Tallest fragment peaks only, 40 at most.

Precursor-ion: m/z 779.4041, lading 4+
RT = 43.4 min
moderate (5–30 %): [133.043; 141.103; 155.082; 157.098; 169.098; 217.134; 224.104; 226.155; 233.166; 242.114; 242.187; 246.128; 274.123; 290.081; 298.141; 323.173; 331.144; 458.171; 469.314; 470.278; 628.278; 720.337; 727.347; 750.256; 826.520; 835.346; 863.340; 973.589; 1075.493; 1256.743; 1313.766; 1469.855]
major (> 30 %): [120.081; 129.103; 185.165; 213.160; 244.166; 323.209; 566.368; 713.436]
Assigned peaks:
120.081 → imm(F)
129.103 → y1-H2O
133.043 → imm(C(cam))
141.103 → int. PA-CO
155.082 → int. GP
157.098 → int. GV
169.098 → int. PA
185.165 → a2
213.160 → b2
224.104 → int. GPS-H2O
226.155 → y2-H2O
242.114 → int. GPS
242.187 → int. IK
244.166 → y2
246.128 → int. C[Carbamidomethyl]L-CO
274.123 → int. C[Carbamidomethyl]L
290.081 → int. EC[Carbamidomethyl]
298.141 → int. PAE
323.209 → int. PPK
331.144 → int. C[Carbamidomethyl]LG
458.171 → int. C[Carbamidomethyl]PAE
469.314 → y4
470.278 → int. FPPK
566.368 → y5
628.278 → int. PAEC[Carbamidomethyl]LG
713.436 → y6
826.520 → y7
973.589 → y8
1075.493 → b9
1256.743 → y11
1313.766 → y12
1469.855 → y14
Candidate: IVIKEC[Carbamidomethyl]N[Deamidated]GC[Carbamidomethyl]PAEC[Carbamidomethyl]LGVGPSVFIFPPKPK
Certainty: 85%
PTMs: carbamidomethylation on C6, deamidation on N7, carbamidomethylation on C9 and carbamidomethylation on C13 | Molecular formula: C141H224N34O39S3 | Calculated mass: 3113.5752 Da | Error: +3.9 ppm | Matched intensity: 91% | Backbone bonds with an ion: 11 of 27 | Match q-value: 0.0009 | Protein match: Immunoglobulin heavy constant mu (IGHM, A0A5F5PLA4) | Position in protein: 228-255 | Taxon: Equus caballus | Residues the ladder does not order: I1-V2, I3-C9, P10-L14, G15-V16, P18-V20, P25-K26, P27-K28

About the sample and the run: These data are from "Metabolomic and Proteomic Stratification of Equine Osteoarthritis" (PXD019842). Origin (species): Equus caballus. Sample details: material: synovial fluid; extract: native (no depletion). Protease: trypsin. Recorded on Q Exactive.